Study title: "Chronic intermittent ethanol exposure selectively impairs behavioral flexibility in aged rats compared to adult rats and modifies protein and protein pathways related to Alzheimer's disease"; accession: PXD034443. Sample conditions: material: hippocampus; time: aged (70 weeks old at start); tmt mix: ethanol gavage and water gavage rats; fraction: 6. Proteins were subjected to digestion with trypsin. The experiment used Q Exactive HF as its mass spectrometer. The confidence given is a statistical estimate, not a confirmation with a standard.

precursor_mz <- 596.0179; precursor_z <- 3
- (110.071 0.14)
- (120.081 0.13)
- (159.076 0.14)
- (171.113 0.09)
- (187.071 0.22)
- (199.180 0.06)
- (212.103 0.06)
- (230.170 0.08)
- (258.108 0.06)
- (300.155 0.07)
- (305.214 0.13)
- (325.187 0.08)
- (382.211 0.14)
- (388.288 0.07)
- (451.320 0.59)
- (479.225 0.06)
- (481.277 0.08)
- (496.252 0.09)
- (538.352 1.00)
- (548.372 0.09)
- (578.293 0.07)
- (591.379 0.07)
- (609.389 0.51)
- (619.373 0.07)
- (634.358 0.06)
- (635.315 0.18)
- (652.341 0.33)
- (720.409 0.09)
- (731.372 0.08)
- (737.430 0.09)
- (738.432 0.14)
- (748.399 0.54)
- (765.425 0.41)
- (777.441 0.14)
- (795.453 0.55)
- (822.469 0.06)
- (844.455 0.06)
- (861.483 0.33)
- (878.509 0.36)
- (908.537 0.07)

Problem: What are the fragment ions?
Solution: 451.320 (y1 +K(+304.21)), 538.352 (y2 +S), 609.389 (y3 +A), 738.432 (y4 +E), 795.453 (y5 +G), 908.537 (y6 +I), 212.103 (b2 +NP), 325.187 (b3 +L), 382.211 (b4 +G), 496.252 (b5 +N), 652.341 (b7 +VG), 765.425 (b8 +L), 878.509 (b9 +L), 591.379 (y3-H2O), 777.441 (y5-H2O), 479.225 (b5-NH3), 578.293 (b6-NH3), 635.315 (b7-NH3), 748.399 (b8-NH3), 861.483 (b9-NH3), 737.430 (a8), 159.076 (internal AS), 171.113 (internal LG), 187.071 (internal GE), 258.108 (internal GEA), 300.155 (internal IGE), 481.277 (internal PLGNV), 305.214 (tag ion)

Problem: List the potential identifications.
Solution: NPLGNVGLLIGEASK(+304.21)
Estimated confidence: 0.99

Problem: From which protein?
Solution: Very long-chain specific acyl-CoA dehydrogenase, mitochondrial (Acadvl, P45953), residues 493 to 507.

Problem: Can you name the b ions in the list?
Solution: b2, b3, b4, b5, b7, b8 and b9.

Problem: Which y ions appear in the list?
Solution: y1, y2, y3, y4, y5 and y6.

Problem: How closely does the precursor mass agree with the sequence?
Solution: Error -0.1 ppm vs. calculated m/z 596.0180.